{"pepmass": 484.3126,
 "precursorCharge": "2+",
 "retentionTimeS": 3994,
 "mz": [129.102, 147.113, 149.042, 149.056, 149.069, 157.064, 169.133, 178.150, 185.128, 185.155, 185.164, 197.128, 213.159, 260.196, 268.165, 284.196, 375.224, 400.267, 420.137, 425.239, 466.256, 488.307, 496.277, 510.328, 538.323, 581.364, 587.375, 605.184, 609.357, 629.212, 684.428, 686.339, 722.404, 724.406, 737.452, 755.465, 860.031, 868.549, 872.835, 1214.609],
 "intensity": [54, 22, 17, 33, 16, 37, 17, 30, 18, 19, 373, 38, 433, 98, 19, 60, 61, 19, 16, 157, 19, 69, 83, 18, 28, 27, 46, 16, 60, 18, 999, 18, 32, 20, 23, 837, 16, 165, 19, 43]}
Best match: VLAPVIDLK
Confidence in the match: near certain
Not ruled out: none
Modifications: none; Elemental formula: C46H82N10O12; Theoretical neutral mass: 966.6114 Da; Error: -0.7 ppm; Bond coverage: 8 of 8; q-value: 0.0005; Protein match: Splicing factor 45 (RBM17, Q96I25); Location: 50-58; Precursor neutral mass: 966.611 Da
Assigned peaks: 147.113: y1 | 260.196: y2 | 375.224: y3 | 488.307: y4 | 587.375: y5 | 684.428: y6 | 755.465: y7 | 868.549: y8 | 213.159: b2 | 284.196: b3 | 129.102: y1-H2O | 737.452: y7-H2O | 185.164: a2 | 169.133: internal-PV-CO | 185.128: internal-LA | 197.128: internal-PV | 268.165: internal-APV | 425.239: internal-PVID | 538.323: internal-PVIDL

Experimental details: Species sampled: Homo sapiens. The peptides were analyzed without enzymatic digestion. Run on Orbitrap Fusion Lumos.